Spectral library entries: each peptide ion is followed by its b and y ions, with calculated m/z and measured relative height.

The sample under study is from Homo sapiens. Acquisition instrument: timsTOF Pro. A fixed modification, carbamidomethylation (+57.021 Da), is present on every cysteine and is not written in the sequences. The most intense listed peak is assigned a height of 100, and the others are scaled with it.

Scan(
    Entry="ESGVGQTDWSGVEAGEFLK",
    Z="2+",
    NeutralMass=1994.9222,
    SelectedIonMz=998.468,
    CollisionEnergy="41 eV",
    MZ=np.array([373.172, 407.265, 593.329, 659.299, 664.366, 774.326, 793.409, 949.499, 960.406, 1036.531, 1047.438, 1222.610, 1337.637, 1438.685]),
    ab=np.array([71, 50, 100, 61, 71, 58, 38, 67, 79, 50, 53, 10, 37, 40]),
    label=["b4", "y3", "y5", "b7", "y6", "b8", "y7", "y9", "b9", "y10", "b10", "y11", "y12", "y13"]
)

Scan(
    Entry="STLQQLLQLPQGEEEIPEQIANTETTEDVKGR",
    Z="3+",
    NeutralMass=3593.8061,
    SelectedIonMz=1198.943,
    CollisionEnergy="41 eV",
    MZ=np.array([517.759, 568.283, 671.372, 784.456, 894.442, 912.515, 950.984, 1025.599, 1249.602, 1285.615, 1694.860]),
    ab=np.array([55, 55, 58, 32, 100, 73, 68, 40, 51, 59, 14]),
    label=["y9 2+", "y10 2+", "b6", "b7", "y16 2+", "b8", "y17 2+", "b9", "y11", "y23 2+", "b15"]
)

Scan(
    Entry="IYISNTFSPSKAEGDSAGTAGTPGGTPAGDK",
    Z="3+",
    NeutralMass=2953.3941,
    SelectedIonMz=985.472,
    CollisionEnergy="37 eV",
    MZ=np.array([277.155, 390.239, 565.278, 655.343, 692.361, 702.342, 799.394, 849.404, 884.923, 900.442, 957.464, 999.476, 1028.501, 1058.493, 1078.511, 1132.027, 1186.570, 1234.582, 1339.631]),
    ab=np.array([55, 43, 73, 51, 26, 33, 100, 42, 48, 57, 54, 32, 39, 47, 37, 41, 27, 32, 35]),
    label=["b2", "b3", "y13 2+", "b12 2+", "b6", "y8", "y9", "b16 2+", "b17 2+", "y10", "y11", "b20 2+", "y12", "y24 2+", "b22 2+", "y25 2+", "y14", "b26 2+", "y29 2+"]
)

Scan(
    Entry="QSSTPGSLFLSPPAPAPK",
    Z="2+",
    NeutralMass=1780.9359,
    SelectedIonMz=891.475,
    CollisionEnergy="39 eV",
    MZ=np.array([244.166, 404.178, 412.255, 645.284, 677.398, 764.430, 877.514, 1024.583, 1137.667, 1224.699, 1378.773]),
    ab=np.array([100, 71, 55, 34, 58, 38, 66, 14, 27, 14, 38]),
    label=["y2", "b4", "y4", "b7", "y7", "y8", "y9", "y10", "y11", "y12", "y14"]
)

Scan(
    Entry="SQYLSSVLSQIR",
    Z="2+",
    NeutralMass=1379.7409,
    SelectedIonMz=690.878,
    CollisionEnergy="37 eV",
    MZ=np.array([216.098, 379.161, 503.294, 579.277, 802.478, 889.510, 1002.594]),
    ab=np.array([73, 93, 32, 35, 62, 57, 100]),
    label=["b2", "b3", "y4", "b5", "y7", "y8", "y9"]
)

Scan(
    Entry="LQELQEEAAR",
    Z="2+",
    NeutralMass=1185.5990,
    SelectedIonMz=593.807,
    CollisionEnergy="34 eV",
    MZ=np.array([317.193, 371.193, 446.236, 575.278, 703.337, 816.421, 945.464, 1073.522]),
    ab=np.array([83, 91, 82, 53, 100, 80, 65, 21]),
    label=["y3", "b3", "y4", "y5", "y6", "y7", "y8", "y9"]
)

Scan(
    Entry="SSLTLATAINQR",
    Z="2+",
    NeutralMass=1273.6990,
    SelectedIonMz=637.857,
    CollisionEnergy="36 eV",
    MZ=np.array([389.203, 417.220, 530.305, 573.324, 601.342, 702.389, 773.426, 886.510, 987.558, 1100.642]),
    ab=np.array([59, 56, 41, 61, 79, 73, 100, 75, 42, 17]),
    label=["b4", "y3", "y4", "b6", "y5", "y6", "y7", "y8", "y9", "y10"]
)

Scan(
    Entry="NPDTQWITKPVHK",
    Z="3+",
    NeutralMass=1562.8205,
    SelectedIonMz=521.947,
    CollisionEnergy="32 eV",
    MZ=np.array([284.172, 327.130, 480.293, 608.388, 619.356, 676.870, 709.436, 725.396, 822.520, 1008.599]),
    ab=np.array([92, 73, 100, 97, 84, 73, 58, 64, 44, 39]),
    label=["y2", "b3", "y4", "y5", "y10 2+", "y11 2+", "y6", "y12 2+", "y7", "y8"]
)

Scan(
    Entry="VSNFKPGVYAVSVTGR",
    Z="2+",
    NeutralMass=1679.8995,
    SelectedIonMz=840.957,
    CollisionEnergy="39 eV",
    MZ=np.array([301.151, 448.219, 576.314, 673.367, 689.394, 730.388, 829.457, 1008.547, 1105.600, 1233.695]),
    ab=np.array([84, 63, 48, 98, 100, 56, 59, 86, 60, 60]),
    label=["b3", "b4", "b5", "b6", "y7", "b7", "b8", "y10", "y11", "y12"]
)

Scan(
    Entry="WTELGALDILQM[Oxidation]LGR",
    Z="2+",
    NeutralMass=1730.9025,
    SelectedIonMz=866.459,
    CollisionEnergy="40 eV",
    MZ=np.array([345.224, 417.177, 492.260, 530.261, 587.282, 620.318, 658.320, 733.403, 771.404, 846.487, 886.430, 961.514, 999.515, 1074.598, 1112.599, 1145.635, 1202.656, 1315.740]),
    ab=np.array([65, 56, 35, 70, 46, 43, 100, 40, 42, 25, 50, 56, 7, 52, 16, 48, 18, 45]),
    label=["y3", "b3", "y4", "b4", "b5", "y5", "b6", "y6", "b7", "y7", "b8", "y8", "b9", "y9", "b10", "y10", "y11", "y12"]
)